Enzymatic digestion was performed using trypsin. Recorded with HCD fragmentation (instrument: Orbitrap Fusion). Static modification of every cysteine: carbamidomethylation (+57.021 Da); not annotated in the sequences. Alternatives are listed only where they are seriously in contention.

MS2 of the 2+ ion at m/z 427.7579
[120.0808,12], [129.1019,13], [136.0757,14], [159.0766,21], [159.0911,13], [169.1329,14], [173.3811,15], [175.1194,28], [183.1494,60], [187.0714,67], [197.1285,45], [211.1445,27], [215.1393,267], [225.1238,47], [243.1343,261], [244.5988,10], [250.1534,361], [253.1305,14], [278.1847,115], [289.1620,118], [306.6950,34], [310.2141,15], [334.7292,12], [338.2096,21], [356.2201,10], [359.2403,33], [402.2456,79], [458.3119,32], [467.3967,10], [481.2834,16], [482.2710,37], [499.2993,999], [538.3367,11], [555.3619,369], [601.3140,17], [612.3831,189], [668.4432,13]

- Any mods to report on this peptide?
  No modification to report.

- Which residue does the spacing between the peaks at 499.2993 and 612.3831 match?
  That is a gap of 113.0838, so it matches leucine or isoleucine (L/I) (residue mass 113.0841).

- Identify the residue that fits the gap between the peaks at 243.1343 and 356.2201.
  The residue matching the gap of 113.0858 is leucine or isoleucine (L/I), residue mass 113.0841.

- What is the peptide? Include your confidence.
  EIIPIGGR
Estimated confidence: firm

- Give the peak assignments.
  {"y1": 175.1194, "internal IP-CO": 183.1494, "internal IP": 211.1445, "a2": 215.1393, "b2-H2O": 225.1238, "b2": 243.1343, "y5^2+": 250.1534, "y3": 289.1620, "y6^2+": 306.6950, "b3-H2O": 338.2096, "b3": 356.2201, "y4": 402.2456, "y5-NH3": 482.2710, "y5": 499.2993, "y6": 612.3831}
Further peaks fit a co-eluting peptide: GEIPVALR/2 at m/z 427.76, with b2 187.0714, y3 359.2403, y4 458.3119, y5 555.3619, y6 668.4432